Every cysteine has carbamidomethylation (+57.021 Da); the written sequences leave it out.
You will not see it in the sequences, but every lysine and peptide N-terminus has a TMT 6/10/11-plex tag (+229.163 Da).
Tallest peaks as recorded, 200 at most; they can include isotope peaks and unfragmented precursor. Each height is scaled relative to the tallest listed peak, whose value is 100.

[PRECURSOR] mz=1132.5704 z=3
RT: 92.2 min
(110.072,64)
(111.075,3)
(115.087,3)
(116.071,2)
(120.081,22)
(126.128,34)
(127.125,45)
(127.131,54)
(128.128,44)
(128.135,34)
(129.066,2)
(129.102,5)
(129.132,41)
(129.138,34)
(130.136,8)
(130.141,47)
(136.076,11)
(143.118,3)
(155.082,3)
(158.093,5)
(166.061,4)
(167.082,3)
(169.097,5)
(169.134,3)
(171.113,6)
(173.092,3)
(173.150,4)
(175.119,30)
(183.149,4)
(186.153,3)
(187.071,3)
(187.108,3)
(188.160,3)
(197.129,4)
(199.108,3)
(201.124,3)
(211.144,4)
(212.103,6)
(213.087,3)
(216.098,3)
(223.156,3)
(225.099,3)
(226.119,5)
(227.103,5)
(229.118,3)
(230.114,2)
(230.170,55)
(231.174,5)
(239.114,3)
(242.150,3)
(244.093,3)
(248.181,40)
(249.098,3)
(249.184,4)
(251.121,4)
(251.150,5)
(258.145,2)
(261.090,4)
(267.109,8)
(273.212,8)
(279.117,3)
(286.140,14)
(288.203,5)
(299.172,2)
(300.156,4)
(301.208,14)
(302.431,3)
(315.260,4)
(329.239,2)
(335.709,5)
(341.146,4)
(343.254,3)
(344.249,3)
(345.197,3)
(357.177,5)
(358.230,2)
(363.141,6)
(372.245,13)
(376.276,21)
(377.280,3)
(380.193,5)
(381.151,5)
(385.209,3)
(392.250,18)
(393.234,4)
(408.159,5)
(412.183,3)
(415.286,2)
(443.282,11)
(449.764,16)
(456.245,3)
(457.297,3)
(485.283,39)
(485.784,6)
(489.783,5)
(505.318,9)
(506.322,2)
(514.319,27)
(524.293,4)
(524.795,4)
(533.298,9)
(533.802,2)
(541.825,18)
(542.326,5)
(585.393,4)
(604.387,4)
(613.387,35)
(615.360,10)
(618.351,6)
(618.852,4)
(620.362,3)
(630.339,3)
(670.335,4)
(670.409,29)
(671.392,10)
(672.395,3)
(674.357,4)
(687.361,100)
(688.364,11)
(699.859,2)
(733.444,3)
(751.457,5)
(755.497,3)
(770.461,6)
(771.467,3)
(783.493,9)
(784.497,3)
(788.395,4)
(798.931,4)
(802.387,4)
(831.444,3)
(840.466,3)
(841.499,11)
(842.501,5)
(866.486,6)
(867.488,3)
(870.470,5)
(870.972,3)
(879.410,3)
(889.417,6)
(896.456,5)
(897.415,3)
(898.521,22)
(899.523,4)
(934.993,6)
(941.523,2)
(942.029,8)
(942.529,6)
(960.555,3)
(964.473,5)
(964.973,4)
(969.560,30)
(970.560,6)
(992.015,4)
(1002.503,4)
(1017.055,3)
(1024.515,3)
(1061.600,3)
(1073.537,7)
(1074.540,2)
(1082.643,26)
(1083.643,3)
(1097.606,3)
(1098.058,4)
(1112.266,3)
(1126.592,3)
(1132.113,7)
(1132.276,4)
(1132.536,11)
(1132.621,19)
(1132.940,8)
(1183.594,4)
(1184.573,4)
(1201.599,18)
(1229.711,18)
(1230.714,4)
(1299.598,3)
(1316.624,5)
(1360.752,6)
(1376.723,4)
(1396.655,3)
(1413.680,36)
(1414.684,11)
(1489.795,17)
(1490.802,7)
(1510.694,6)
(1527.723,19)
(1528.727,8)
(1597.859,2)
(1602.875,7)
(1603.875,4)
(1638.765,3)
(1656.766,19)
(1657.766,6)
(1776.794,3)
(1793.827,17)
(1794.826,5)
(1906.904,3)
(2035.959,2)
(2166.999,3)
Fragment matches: 175.119 y1 +R, 288.203 y2 +I, 630.339 y5 +PNM, 687.361 y6 +G, 802.387 y7 +D, 889.417 y8 +S, 1002.503 y9 +L, 1073.537 y10 +A, 1201.599 y11 +Q, 1316.624 y12 +D, 1413.680 y13 +P, 1527.723 y14 +N, 1656.766 y15 +E, 1793.827 y16 +H, 897.415 y16^2, 1906.904 y17 +I, 2035.959 y18 +E, 2166.999 y19 +M, 301.208 b1 +A, 372.245 b2 +A, 443.282 b3 +A, 514.319 b4 +A, 613.387 b5 +V, 670.409 b6 +G, 783.493 b7 +I, 898.521 b8 +D, 969.560 b9 +A, 1082.643 b10 +L, 1229.711 b11 +F, 1360.752 b12 +M, 1489.795 b13 +E, 1602.875 b14 +I, 870.470 b15^2 +H, 934.993 b16^2 +E, 992.015 b17^2 +N, 1098.058 b19^2 +PD, 158.093 y1-17, 670.335 y6-17, 1183.594 y11-18, 1184.573 y11-17, 1299.598 y12-17, 1396.655 y13-17, 1510.694 y14-17, 1638.765 y15-18, 1776.794 y16-17, 273.212 a1, 344.249 a2, 415.286 a3, 585.393 a5, 755.497 a7, 143.118 internal-AV-28, 155.082 internal-GP, 171.113 internal-AV, 187.071 internal-DA, 201.124 internal-LS, 212.103 internal-NP, 213.087 internal-PD, 216.098 internal-EN-28, 223.156 internal-IH-28, 229.118 internal-ID, 239.114 internal-HE-28, 242.150 internal-AAV, 244.093 internal-EN, 249.098 internal-HE-18, 251.121 internal-FM-28, 251.150 internal-IH, 261.090 internal-ME, 267.109 internal-HE, 279.117 internal-FM, 286.140 internal-GID, 299.172 internal-AAVG, 300.156 internal-IDA, 341.146 internal-ENP, 357.177 internal-GIDA, 363.141 internal-HEN-18, 380.193 internal-EIH, 381.151 internal-HEN, 385.209 internal-VGID, 408.159 internal-FME, 412.183 internal-PDQA, 110.072 immonium H, 120.081 immonium F, 230.170 cleaved tag, 126.128 reporter, 127.125 reporter, 127.131 reporter, 128.128 reporter, 128.135 reporter, 129.132 reporter, 129.138 reporter, 130.136 reporter, 130.141 reporter, 111.075 immonium H isotope, 231.174 cleaved tag isotope, 688.364 y6 isotope, 784.497 b7 isotope, 870.972 b15^2 isotope, 899.523 b8 isotope, 970.560 b9 isotope, 1074.540 y10 isotope, 1083.643 b10 isotope, 1230.714 b11 isotope, 1414.684 y13 isotope, 1490.802 b13 isotope, 1528.727 y14 isotope, 1603.875 b14 isotope, 1657.766 y15 isotope, 1794.826 y16 isotope
Top hit: AAAAVGIDALFMEIHENPDQALSDGPNMIR
Confidence in the match: 0.99
Mods: only the fixed ones | Calculated monoisotopic mass: 3394.6853 Da | Error: +1.2 ppm | Intensity explained: 71% | Cleavages seen: 27 of 29 | Observed mass: 3394.689 Da | Stretches of unproven order: P26-M28

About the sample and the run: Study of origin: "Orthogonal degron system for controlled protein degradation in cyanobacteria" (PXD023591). The sample is from Synechococcus elongatus PCC 7942 = FACHB-805. Conditions of this sample: strain: PCC 7942; method: TMT labelling, nanoLC-MS/MS Q Exactive HF-X, HCD DDA; mixed conditions: uninduced, 2 h induced, 4 h induced degron system (3 replicates each). The peptides result from digestion with trypsin.